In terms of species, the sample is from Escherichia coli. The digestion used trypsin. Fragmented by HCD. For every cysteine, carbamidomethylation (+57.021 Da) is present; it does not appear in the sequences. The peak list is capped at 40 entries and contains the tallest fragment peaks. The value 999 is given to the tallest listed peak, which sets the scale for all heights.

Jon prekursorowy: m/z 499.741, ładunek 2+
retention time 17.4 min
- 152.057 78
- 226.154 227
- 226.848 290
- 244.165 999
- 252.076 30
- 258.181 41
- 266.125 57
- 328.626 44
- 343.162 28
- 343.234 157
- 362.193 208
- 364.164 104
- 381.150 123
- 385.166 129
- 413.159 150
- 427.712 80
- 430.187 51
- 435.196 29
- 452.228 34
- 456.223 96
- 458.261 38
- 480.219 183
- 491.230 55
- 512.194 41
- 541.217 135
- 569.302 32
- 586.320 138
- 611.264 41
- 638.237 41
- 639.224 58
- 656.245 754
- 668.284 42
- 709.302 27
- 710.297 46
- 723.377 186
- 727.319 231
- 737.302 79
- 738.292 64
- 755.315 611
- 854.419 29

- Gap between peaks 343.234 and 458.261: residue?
  The observed gap, 115.027, agrees with the residue mass of aspartate (D), 115.027.

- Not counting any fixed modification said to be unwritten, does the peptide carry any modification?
  No, nothing to report.

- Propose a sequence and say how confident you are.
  {"SGMHQDVPK": "99%"}

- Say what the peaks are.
  244.165 = y2, 656.245 = b6, 755.315 = b7, 727.319 = a7, 226.154 = y2-H2O, 362.193 = y6 2+, 723.377 = y6, 480.219 = internal-HQDV, 343.234 = y3, 413.159 = b4, 586.320 = y5, 541.217 = b5, 385.166 = a4, 381.150 = internal-HQD, 456.223 = y8 2+, 427.712 = y7 2+, 737.302 = b7-H2O, 738.292 = b7-NH3, 639.224 = b6-NH3, 266.125 = internal-HQ, 491.230 = parent-NH3 2+, 328.626 = b6 2+, 638.237 = b6-H2O, 512.194 = internal-MHQD, 458.261 = y4, 854.419 = y7, 343.162 = internal-QDV

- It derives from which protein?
  Peptidyl-prolyl cis-trans isomerase B (ppiB, P23869), residues 144 to 152.

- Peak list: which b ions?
  b4, b5, b6 and b7.

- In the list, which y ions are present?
  y2, y3, y4, y5, y6, y7 and y8.

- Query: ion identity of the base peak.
  Ion: y2. m/z: 244.165. Corresponds to the last 2 residues (PK), charge 1+.